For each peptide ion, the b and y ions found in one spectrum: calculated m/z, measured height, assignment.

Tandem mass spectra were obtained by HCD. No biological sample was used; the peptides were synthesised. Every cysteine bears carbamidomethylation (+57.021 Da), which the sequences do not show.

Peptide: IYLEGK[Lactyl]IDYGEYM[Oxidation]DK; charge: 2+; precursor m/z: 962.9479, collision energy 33
<peaks>
peak 147.113 27 (y1)
peak 262.140 15 (y2)
peak 277.155 100 (b2)
peak 390.239 11 (b3)
peak 409.175 21 (y3)
peak 572.238 23 (y4)
peak 701.281 7 (y5)
peak 758.303 16 (y6)
peak 921.366 27 (y7)
peak 1036.393 28 (y8)
peak 1149.477 18 (y9)
peak 1406.614 18 (y11)
peak 1535.657 6 (y12)
</peaks>

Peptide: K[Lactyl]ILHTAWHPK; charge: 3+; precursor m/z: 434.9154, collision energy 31
<peaks>
peak 147.113 79 (y1)
peak 191.116 5 (y3 2+)
peak 244.166 100 (y2)
peak 282.679 10 (b4 2+)
peak 284.156 4 (y4 2+)
peak 314.207 27 (b2)
peak 319.674 1 (y5 2+)
peak 333.203 18 (b5 2+)
peak 368.721 3 (b6 2+)
peak 370.198 11 (y6 2+)
peak 381.224 8 (y3)
peak 427.292 16 (b3)
peak 438.727 40 (y7 2+)
peak 495.269 16 (y8 2+)
peak 530.290 7 (b8 2+)
peak 551.811 9 (y9 2+)
peak 564.350 12 (b4)
peak 567.304 29 (y4)
peak 578.817 17 (b9 2+)
peak 638.341 22 (y5)
peak 665.398 5 (b5)
peak 736.435 4 (b6)
peak 739.389 33 (y6)
peak 876.448 7 (y7)
peak 922.515 3 (b7)
</peaks>

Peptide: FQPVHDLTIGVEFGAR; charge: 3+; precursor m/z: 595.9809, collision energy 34
<peaks>
peak 175.119 30 (y1)
peak 246.156 2 (y2)
peak 276.134 42 (b2)
peak 303.178 20 (y3)
peak 305.161 2 (b5 2+)
peak 362.674 4 (b6 2+)
peak 450.246 43 (y4)
peak 472.255 2 (b4)
peak 579.289 51 (y5)
peak 609.314 2 (b5)
peak 657.844 25 (y12 2+)
peak 678.357 19 (y6)
peak 707.378 2 (y13 2+)
peak 724.341 6 (b6)
peak 735.378 100 (y7)
peak 755.904 9 (y14 2+)
peak 837.425 7 (b7)
peak 848.462 36 (y8)
peak 938.473 14 (b8)
peak 949.510 34 (y9)
peak 1062.594 25 (y10)
peak 1108.579 10 (b10)
peak 1177.621 36 (y11)
peak 1314.680 5 (y12)
</peaks>

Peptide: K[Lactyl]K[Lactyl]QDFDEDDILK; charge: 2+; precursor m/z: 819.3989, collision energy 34
<peaks>
peak 147.113 84 (y1)
peak 260.197 56 (y2)
peak 373.281 25 (y3)
peak 401.239 100 (b2)
peak 488.308 37 (y4)
peak 529.298 42 (b3)
peak 603.335 25 (y5)
peak 644.325 17 (b4)
peak 732.377 29 (y6)
peak 791.393 13 (b5)
peak 847.404 35 (y7)
peak 994.473 38 (y8)
peak 1109.500 53 (y9)
peak 1237.558 71 (y10)
peak 1265.517 15 (b9)
peak 1437.674 25 (y11)
</peaks>

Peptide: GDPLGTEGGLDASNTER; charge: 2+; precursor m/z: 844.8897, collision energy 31
<peaks>
peak 173.056 7 (b2)
peak 175.119 100 (y1)
peak 270.108 28 (b3)
peak 304.162 10 (y2)
peak 383.193 12 (b4)
peak 405.209 8 (y3)
peak 440.214 8 (b5)
peak 453.220 3 (y8 2+)
peak 519.252 3 (y4)
peak 541.262 10 (b6)
peak 606.284 4 (y5)
peak 625.286 5 (y12 2+)
peak 677.321 27 (y6)
peak 710.339 1 (y14 2+)
peak 758.866 10 (y15 2+)
peak 784.347 1 (b9)
peak 897.431 3 (b10)
peak 905.432 3 (y8)
peak 962.454 12 (y9)
peak 1019.475 23 (y10)
peak 1148.518 8 (y11)
peak 1249.566 6 (y12)
peak 1306.587 8 (y13)
peak 1514.661 2 (b16)
</peaks>

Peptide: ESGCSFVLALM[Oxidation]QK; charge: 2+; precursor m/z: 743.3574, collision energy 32
<peaks>
peak 147.113 100 (y1)
peak 274.103 42 (b3)
peak 275.171 10 (y2)
peak 360.210 1 (y6 2+)
peak 422.207 34 (y3)
peak 526.794 4 (y9 2+)
peak 535.291 27 (y4)
peak 606.328 22 (y5)
peak 606.809 2 (y10 2+)
peak 678.836 30 (y12 2+)
peak 719.412 37 (y6)
peak 818.480 27 (y7)
peak 965.549 19 (y8)
peak 1052.581 27 (y9)
peak 1339.602 2 (b12)
</peaks>

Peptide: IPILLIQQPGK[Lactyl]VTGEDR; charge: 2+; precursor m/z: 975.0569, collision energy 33
<peaks>
peak 175.119 33 (y1)
peak 211.144 46 (b2)
peak 290.146 11 (y2)
peak 324.228 76 (b3)
peak 437.312 74 (b4)
peak 550.396 38 (b5)
peak 577.258 12 (y5)
peak 791.539 7 (b7)
peak 1030.516 100 (y9)
peak 1158.575 26 (y10)
peak 1286.634 51 (y11)
peak 1399.718 37 (y12)
peak 1512.802 32 (y13)
</peaks>

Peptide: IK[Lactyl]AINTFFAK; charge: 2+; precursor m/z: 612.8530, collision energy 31
<peaks>
peak 147.113 27 (y1)
peak 218.150 17 (y2)
peak 314.207 47 (b2)
peak 357.213 3 (b6 2+)
peak 365.218 19 (y3)
peak 385.245 36 (b3)
peak 430.747 4 (b7 2+)
peak 498.329 3 (b4)
peak 512.287 10 (y4)
peak 556.311 16 (y9 2+)
peak 613.334 100 (y5)
peak 727.377 23 (y6)
peak 840.461 21 (y7)
peak 860.488 73 (b7)
peak 911.499 97 (y8)
peak 1078.593 1 (b9)
peak 1111.615 14 (y9)
</peaks>

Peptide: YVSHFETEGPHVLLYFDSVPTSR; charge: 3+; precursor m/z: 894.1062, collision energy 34
<peaks>
peak 175.119 90 (y1)
peak 263.139 18 (b2)
peak 363.199 11 (y3)
peak 460.251 33 (y4)
peak 634.298 20 (b5)
peak 642.786 100 (b11 2+)
peak 646.352 50 (y6)
peak 692.320 28 (b12 2+)
peak 748.862 25 (b13 2+)
peak 761.379 19 (y7)
peak 763.341 18 (b6)
peak 908.447 40 (y8)
peak 960.470 14 (b16 2+)
peak 1050.453 24 (b9)
peak 1071.510 94 (y9)
peak 1097.544 13 (y19 2+)
peak 1184.595 74 (y10)
peak 1297.679 80 (y11)
peak 1396.747 27 (y12)
</peaks>